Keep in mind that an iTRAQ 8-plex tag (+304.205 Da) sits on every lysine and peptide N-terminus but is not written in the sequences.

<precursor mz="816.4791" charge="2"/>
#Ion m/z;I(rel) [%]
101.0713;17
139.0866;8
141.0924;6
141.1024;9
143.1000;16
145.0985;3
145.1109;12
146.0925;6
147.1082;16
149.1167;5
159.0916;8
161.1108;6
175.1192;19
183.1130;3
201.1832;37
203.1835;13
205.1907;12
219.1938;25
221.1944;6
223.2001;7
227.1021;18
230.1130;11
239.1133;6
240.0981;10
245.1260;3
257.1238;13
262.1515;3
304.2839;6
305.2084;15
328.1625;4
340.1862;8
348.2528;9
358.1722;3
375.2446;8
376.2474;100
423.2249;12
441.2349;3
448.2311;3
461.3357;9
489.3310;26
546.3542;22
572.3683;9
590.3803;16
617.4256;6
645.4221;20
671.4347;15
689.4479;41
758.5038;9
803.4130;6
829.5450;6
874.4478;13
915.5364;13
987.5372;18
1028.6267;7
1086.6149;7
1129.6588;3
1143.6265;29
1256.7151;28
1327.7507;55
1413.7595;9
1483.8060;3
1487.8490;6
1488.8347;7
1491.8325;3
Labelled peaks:
ion	m/z
y(1) +R	175.1192
y(2) +S	262.1515
y(3) +W	448.2311
y(6) +QQV	803.4130
y(7) +A	874.4478
y(8) +L	987.5372
y(9) +V	1086.6149
y(10) +G	1143.6265
y(11) +L	1256.7151
b(1) +A	376.2474
b(2) +L	489.3310
b(3) +G	546.3542
b(4) +V	645.4221
b(5) +L	758.5038
b(6) +A	829.5450
y(2)-NH3	245.1260
a(1)	348.2528
a(2)	461.3357
a(4)	617.4256
internal-AQQ	328.1625
Imm-Q	101.0713
Imm-W	159.0916
Top hit: ALGVLAQQVWSR - 99%
Theoretical neutral mass: 1630.9462 Da | Mass error: -1.6 ppm | Intensity explained: 43% | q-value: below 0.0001

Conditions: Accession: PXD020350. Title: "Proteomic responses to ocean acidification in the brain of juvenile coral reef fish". The sample analysed here came from Acanthochromis polyacanthus. Sample details: material: whole brain; time: juvenile, 5 weeks old; extract: protein, tryptic peptides, SCX fractionated; mixed channels: control and elevated CO2 (short-term, long-term, inter-generational) for sensitive and tolerant parental phenotypes. Digestion was done with trypsin. MS used: Q Exactive HF.